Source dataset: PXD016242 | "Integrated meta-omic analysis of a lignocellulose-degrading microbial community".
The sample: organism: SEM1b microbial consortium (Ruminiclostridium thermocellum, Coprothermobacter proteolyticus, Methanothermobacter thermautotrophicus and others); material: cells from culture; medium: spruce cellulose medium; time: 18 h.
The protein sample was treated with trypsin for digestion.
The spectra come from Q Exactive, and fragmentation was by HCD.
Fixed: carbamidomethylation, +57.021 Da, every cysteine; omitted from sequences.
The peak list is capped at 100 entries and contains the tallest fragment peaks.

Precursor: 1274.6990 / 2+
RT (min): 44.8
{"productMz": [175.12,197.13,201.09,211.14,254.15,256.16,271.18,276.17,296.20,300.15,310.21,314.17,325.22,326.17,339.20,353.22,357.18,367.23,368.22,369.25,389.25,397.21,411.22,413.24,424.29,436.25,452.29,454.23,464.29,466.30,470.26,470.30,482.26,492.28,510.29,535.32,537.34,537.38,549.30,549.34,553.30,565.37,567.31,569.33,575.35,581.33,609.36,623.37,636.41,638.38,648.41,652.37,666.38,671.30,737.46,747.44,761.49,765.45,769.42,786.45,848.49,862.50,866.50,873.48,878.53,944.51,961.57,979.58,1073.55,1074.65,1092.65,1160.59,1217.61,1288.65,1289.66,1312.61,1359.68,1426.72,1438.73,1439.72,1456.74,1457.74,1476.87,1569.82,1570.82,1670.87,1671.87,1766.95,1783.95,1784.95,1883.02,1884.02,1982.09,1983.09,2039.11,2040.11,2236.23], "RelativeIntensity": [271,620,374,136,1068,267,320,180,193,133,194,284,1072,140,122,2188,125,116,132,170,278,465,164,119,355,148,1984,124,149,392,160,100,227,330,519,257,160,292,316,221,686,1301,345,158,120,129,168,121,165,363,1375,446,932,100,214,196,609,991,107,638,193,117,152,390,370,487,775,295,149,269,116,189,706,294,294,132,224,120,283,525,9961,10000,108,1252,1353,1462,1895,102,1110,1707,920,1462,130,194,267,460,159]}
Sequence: EALPVGVVLTIPAAGSEASPNSVITR 0.99
Mods: none | Formula: C112H190N30O37 | Backbone bonds with an ion: 22 of 25 | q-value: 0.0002 | Source protein: Iron-containing alcohol dehydrogenase (Cthe_0101, A3DBL3) | Observed mass: 2547.383 Da
Interpreted peaks:
| m/z | ion |
|---|---|
| 175.12 | y1 |
| 276.17 | y2 |
| 389.25 | y3 |
| 575.35 | y5 |
| 786.45 | y7 |
| 873.48 | y8 |
| 944.51 | y9 |
| 1073.55 | y10 |
| 1160.59 | y11 |
| 1217.61 | y12 |
| 1288.65 | y13 |
| 1359.68 | y14 |
| 1456.74 | y15 |
| 1569.82 | y16 |
| 1670.87 | y17 |
| 1783.95 | y18 |
| 1883.02 | y19 |
| 1982.09 | y20 |
| 2039.11 | y21 |
| 201.09 | b2 |
| 314.17 | b3 |
| 411.22 | b4 |
| 510.29 | b5 |
| 567.31 | b6 |
| 666.38 | b7 |
| 765.45 | b8 |
| 878.53 | b9 |
| 979.58 | b10 |
| 1092.65 | b11 |
| 769.42 | y7-NH3 |
| 1438.73 | y15-H2O |
| 1439.72 | y15-NH3 |
| 492.28 | b5-H2O |
| 549.30 | b6-H2O |
| 747.44 | b8-H2O |
| 961.57 | b10-H2O |
| 1074.65 | b11-H2O |
| 638.38 | a7 |
| 737.46 | a8 |
| 197.13 | int(PV) |
| 211.14 | int(LP) |
| 254.15 | int(PVG) |
| 256.16 | int(VGV) |
| 310.21 | int(LPV) |
| 353.22 | int(PVGV) |
| 367.23 | int(LPVG) |
| 369.25 | int(GVVL) |
| 452.29 | int(PVGVV) |
| 565.37 | int(PVGVVL) |
| 1289.66 | y13 iso1 |
| 1457.74 | y15 iso1 |
| 1570.82 | y16 iso1 |
| 1671.87 | y17 iso1 |
| 1784.95 | y18 iso1 |
| 1884.02 | y19 iso1 |
| 1983.09 | y20 iso1 |
| 2040.11 | y21 iso1 |